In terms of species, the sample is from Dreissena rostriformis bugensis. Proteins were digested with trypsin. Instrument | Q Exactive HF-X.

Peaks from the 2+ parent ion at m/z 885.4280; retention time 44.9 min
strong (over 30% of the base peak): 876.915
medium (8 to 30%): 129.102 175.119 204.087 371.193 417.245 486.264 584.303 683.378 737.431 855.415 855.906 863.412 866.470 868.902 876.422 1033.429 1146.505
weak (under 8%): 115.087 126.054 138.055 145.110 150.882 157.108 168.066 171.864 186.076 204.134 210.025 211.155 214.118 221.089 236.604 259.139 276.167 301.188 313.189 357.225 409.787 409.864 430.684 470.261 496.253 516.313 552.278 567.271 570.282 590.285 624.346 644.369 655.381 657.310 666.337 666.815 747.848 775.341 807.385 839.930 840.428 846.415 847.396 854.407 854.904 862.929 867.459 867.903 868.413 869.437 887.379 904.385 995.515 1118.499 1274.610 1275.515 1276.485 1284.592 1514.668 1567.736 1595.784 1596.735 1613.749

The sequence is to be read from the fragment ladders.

Precursor at m/z 885.4280 and 2+, hence neutral mass 1768.841 Da.

y series, C-terminal end first, starting from the mass of water plus a proton (19.018):
y1 175.119: +156.101 = R
y2 276.167: +101.048 = T
y4 496.253: +220.086 = a gap (could be G + Y, in either order)
y5 624.346: +128.093 = K
y6 737.431: +113.085 = L/I
y7 866.470: +129.039 = E
y8 995.515: +129.045 = E
y10 1284.592: +289.077 = a gap (could be C(+57.02) + E, in either order)
y12 1514.668: +230.076 = a gap (could be E + T, in either order)
y13 1613.749: +99.081 = V
Subtracting the last y ion from MH+: 156.10 = R

b ladder (N-terminus first), start = proton (1.007):
b(n) 357.225: +356.218 = an unresolved gap
b(n) 486.264: +129.039 = E
b(n) 775.341: +289.077 = a gap (could be C(+57.02) + E, in either order)
b(n) 904.385: +129.044 = E
b(n) 1033.429: +129.044 = E
b(n) 1146.505: +113.076 = L/I
b(n) 1274.610: +128.105 = K

Between the cleavages of b 357.225 and y 1514.668, by the precursor mass: 101.04 = T

That gives RVTE(289.077 Da)EELK(220.086 Da)TR; these steps do not settle the rest. L stands for leucine or isoleucine, which have the same mass.

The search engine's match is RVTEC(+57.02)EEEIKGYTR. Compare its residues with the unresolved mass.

- C(+57.02)E: calculated 289.073, observed 289.077
- GY: calculated 220.085, observed 220.086
Peptide mass: 1768.841 Da (calculated).

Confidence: 0.99
Identified fragments: [(876.915, "prec-NH3++"), (175.119, "y1"), (876.422, "prec-H2O++"), (737.431, "y6"), (1033.429, "b8"), (1146.505, "b9"), (866.470, "y7"), (486.264, "b4"), (775.341, "b6"), (1613.749, "y13"), (1284.592, "y10"), (995.515, "y8"), (904.385, "b7"), (496.253, "y4"), (157.108, "y1-H2O"), (1274.610, "b10"), (276.167, "y2"), (624.346, "y5"), (1514.668, "y12"), (657.310, "b11-H2O++"), (807.385, "y13++"), (1596.735, "y13-NH3"), (747.848, "b12++"), (259.139, "y2-NH3"), (357.225, "b3")]